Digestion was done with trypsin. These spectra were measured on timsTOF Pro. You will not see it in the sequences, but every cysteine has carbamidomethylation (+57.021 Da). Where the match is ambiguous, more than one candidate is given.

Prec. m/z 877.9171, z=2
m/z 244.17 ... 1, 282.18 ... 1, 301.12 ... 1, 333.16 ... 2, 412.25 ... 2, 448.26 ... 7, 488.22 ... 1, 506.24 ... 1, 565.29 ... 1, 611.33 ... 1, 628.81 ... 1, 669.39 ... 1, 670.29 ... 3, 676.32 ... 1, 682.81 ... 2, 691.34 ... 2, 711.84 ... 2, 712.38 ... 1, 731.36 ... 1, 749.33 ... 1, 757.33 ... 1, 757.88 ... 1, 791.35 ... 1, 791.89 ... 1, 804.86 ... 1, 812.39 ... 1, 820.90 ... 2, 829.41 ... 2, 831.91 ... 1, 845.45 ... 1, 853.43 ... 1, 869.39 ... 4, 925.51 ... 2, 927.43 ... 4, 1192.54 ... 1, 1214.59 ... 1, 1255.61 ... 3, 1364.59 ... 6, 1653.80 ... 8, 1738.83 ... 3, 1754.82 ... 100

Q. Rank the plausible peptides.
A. NAFAHESGIHQDGMLK
Assignment confidence: 0.99
Alternatives: none

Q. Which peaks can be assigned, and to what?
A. 1754.82 [parent], 448.26 [y(4)], 1364.59 [b(13)], 869.39 [parent-NH3++], 927.43 [b(9)], 670.29 [b(6)], 682.81 [b(13)++], 711.84 [y(13)++], 691.34 [y(6)], 820.90 [y(15)++], 333.16 [b(3)], 1192.54 [b(11)], 301.12 [int. QDG], 757.33 [b(7)], 676.32 [y(12)++], 1214.59 [y(11)], 804.86 [b(15)++], 812.39 [y(15)-NH3++]

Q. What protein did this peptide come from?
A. 2-isopropylmalate synthase (leuA, B8H607), residues 301 to 316.

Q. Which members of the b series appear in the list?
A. b3, b6, b7, b9, b11, b13 and b15.